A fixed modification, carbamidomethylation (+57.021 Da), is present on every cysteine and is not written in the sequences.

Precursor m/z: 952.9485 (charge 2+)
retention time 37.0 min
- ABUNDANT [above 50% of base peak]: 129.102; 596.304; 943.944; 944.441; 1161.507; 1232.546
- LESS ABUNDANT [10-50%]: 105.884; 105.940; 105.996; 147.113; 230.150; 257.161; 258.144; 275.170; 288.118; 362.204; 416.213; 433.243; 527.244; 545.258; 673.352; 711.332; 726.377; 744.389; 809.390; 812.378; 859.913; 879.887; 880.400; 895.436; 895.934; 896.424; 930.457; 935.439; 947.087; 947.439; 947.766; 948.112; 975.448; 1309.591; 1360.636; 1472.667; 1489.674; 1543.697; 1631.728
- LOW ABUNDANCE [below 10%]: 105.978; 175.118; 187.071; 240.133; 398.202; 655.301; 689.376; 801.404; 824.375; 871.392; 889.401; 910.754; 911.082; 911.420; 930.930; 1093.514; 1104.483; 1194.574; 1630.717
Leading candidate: DATKEKAGEYTDYASQK - 99%
Chemical formula: C81H125N21O32 | Calculated mass: 1903.8800 Da | Mass error: +1.3 ppm | Backbone bonds with an ion: 16 of 16 | Residues the ladder does not order: none
Ion assignments:
129.102 → y1-H2O
147.113 → y1
187.071 → b2
230.150 → int. TK
257.161 → y2-H2O
258.144 → y2-NH3
275.170 → y2
288.118 → b3
362.204 → y3
398.202 → b4-H2O
416.213 → b4
433.243 → y4
527.244 → b5-H2O
545.258 → b5
596.304 → y5
655.301 → b12++
673.352 → b6
711.332 → y6
726.377 → b7-H2O
744.389 → b7
801.404 → b8
809.390 → y14++
812.378 → y7
859.913 → y15++
871.392 → b16-NH3++
879.887 → b16++
895.436 → y16++
895.934 → y16++ isotope
930.457 → b9
943.944 → p-H2O++
944.441 → p-NH3++
975.448 → y8
1093.514 → b10
1104.483 → y9
1161.507 → y10
1194.574 → b11
1232.546 → y11
1309.591 → b12
1360.636 → y12
1472.667 → b13
1489.674 → y13
1543.697 → b14
1630.717 → b15
1631.728 → b15 isotope

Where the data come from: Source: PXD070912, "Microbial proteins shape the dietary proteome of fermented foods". Proteins were subjected to digestion with trypsin. Spectra were recorded on Orbitrap Exploris 480 using HCD fragmentation.